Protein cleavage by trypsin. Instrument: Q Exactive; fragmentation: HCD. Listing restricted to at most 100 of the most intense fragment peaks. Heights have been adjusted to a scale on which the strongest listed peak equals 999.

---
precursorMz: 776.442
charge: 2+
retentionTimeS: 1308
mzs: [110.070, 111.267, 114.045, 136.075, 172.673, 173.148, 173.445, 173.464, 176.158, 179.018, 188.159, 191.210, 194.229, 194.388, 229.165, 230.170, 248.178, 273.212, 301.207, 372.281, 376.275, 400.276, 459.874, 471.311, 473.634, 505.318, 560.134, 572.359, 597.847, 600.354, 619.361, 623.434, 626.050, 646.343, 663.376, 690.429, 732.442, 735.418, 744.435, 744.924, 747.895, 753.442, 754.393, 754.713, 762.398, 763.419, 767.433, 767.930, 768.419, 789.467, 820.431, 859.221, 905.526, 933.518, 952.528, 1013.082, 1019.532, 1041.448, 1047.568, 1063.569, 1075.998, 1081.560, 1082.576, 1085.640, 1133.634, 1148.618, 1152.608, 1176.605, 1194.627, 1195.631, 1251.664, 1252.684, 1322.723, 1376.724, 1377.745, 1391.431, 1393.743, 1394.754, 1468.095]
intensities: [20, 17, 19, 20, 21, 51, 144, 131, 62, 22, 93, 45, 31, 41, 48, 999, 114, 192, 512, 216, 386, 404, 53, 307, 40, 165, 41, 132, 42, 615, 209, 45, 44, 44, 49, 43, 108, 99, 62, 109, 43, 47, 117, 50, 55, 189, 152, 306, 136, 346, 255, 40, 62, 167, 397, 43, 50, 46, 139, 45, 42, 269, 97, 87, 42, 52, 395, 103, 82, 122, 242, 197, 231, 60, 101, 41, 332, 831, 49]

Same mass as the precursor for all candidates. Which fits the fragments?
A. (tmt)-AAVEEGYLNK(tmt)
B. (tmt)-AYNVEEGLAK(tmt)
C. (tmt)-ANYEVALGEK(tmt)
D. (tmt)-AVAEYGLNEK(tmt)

D: (tmt)-AVAEYGLNEK(tmt). Matched b and y fragment ions: 8 for A, 4 for B, 6 for C and 18 for D.

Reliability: 99%
Peak annotations: 136.075 = imm(Y) | 230.170 = intact tag | 273.212 = a1 | 301.207 = b1 | 372.281 = a2 | 376.275 = y1 | 400.276 = b2 | 471.311 = b3 | 505.318 = y2 | 572.359 = a4 | 600.354 = b4 | 619.361 = y3 | 732.442 = y4 | 735.418 = a5 | 763.419 = b5 | 767.433 = parent-18^2 | 767.930 = parent-17^2 | 789.467 = y5 | 820.431 = b6 | 905.526 = a7 | 933.518 = b7 | 952.528 = y6 | 1047.568 = b8 | 1063.569 = y7-18 | 1081.560 = y7 | 1148.618 = a9 | 1152.608 = y8 | 1176.605 = b9 | 1251.664 = y9